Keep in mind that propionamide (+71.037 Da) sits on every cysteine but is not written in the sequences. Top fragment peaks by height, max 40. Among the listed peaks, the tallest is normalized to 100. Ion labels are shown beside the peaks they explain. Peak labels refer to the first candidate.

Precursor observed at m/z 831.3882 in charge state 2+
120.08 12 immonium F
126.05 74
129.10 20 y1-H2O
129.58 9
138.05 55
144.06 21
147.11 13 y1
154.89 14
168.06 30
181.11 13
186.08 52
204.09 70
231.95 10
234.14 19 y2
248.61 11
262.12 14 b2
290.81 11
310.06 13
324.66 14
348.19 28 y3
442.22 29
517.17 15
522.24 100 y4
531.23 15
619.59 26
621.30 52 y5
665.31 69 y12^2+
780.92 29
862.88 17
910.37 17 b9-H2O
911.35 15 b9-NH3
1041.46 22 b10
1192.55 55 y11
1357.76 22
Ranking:
- FNAHGDANTIVCNSK 0.99
Mods: only the fixed ones
Formula: C69H108N22O24S
Theoretical neutral mass: 1660.7628 Da
Precursor mass error: -0.5 ppm
Share of listed intensity explained: 44%
Cleavages seen: 8 of 14
Precursor neutral mass: 1660.762 Da

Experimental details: The analysed material came from Homo sapiens. Sample conditions: material: brain tissue, Brodmann area 39; extract: sarkosyl-insoluble fraction; clinical group: corticobasal degeneration. Proteins were cut into peptides with trypsin. Spectra from Q Exactive HF, fragmentation method HCD.